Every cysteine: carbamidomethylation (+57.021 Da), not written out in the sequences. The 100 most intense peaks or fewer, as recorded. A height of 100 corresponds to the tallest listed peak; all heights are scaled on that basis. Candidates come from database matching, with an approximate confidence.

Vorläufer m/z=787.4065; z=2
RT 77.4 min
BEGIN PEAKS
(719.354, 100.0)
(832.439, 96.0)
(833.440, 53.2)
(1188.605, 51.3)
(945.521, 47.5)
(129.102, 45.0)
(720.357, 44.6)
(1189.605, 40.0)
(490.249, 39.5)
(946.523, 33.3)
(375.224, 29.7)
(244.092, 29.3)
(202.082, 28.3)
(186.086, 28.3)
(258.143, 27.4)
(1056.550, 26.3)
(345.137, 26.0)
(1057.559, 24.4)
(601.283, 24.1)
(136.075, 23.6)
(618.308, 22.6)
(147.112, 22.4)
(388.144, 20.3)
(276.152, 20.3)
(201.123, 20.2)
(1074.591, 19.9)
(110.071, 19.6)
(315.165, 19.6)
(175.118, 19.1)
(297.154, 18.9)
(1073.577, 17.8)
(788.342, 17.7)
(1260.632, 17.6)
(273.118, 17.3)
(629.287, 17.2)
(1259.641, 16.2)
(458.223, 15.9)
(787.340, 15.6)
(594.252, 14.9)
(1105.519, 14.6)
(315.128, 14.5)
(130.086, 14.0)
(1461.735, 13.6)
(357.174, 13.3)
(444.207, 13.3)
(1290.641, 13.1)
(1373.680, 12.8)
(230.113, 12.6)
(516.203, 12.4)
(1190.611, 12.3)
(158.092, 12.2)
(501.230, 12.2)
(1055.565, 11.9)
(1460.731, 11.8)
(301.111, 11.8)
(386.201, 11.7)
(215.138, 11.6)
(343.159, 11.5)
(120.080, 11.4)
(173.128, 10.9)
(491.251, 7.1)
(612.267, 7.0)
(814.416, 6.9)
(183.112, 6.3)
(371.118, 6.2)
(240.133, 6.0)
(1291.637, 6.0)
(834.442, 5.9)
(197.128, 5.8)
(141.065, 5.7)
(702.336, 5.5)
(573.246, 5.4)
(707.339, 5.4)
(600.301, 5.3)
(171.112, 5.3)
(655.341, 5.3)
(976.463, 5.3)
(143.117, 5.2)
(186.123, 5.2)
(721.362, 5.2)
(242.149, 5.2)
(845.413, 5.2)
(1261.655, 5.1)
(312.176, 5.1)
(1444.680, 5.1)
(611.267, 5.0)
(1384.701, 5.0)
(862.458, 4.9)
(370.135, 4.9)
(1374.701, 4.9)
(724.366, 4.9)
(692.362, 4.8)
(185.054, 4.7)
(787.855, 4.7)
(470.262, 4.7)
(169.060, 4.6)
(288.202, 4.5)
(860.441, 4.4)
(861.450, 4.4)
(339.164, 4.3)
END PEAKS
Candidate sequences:
  ISNADQLLTQDVEK (confidence 0.99)
Precursor mass error: -0.7 ppm | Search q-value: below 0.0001 | Species: Mytilus edulis | Order not fixed by the main ion series: none
Ions assigned:
719.354 y6+
832.439 y7+
833.440 y7+ M+1
1188.605 y10+
945.521 y8+
129.102 y1-H2O+
720.357 y6+ M+1
1189.605 y10+ M+1
490.249 y4+
946.523 y8+ M+1
375.224 y3+
244.092 internal-DQ
202.082 internal-SN
186.086 internal-NA
258.143 y2-H2O+
1056.550 y9-NH3+
345.137 internal-TQD
1057.559 y9-NH3+ M+1
601.283 y5-NH3+
618.308 y5+
147.112 y1+
388.144 internal-SNAD
276.152 y2+
201.123 b2+
315.165 b3+
297.154 b3-H2O+
1073.577 y9+
273.118 internal-SNA
629.287 b6+
1259.641 y11+
458.223 internal-LTQD
315.128 internal-ADQ
130.086 y1-NH3+
1461.735 y13+ M+1
357.174 internal-DQL
444.207 internal-TQDV
1373.680 y12+
230.113 internal-TQ
1190.611 y10+ M+2
158.092 internal-NA-CO
501.230 b5+
1055.565 y9-H2O+
1460.731 y13+
301.111 internal-NAD
386.201 b4+
215.138 internal-LT
343.159 internal-QDV
173.128 a2+
491.251 y4+ M+1
612.267 b6-NH3+
183.112 b2-H2O+
834.442 y7+ M+2
197.128 internal-LT-H2O
702.336 y6-NH3+
600.301 y5-H2O+
721.362 y6+ M+2
242.149 internal-QL
724.366 b7-H2O+
470.262 internal-DQLL

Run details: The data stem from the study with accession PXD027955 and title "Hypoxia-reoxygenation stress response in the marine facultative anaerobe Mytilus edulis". Organism(s): Mytilus edulis. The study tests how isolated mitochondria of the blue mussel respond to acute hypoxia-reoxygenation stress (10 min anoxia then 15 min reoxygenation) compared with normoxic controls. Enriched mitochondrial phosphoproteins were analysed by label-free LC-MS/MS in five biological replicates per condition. Recorded for this sample: material: digestive gland mitochondria; extract: phosphoprotein enrichment; treatment: hypoxia-reoxygenation (10 min anoxia, 15 min reoxygenation). Proteolysis: trypsin. Source instrument: Q Exactive.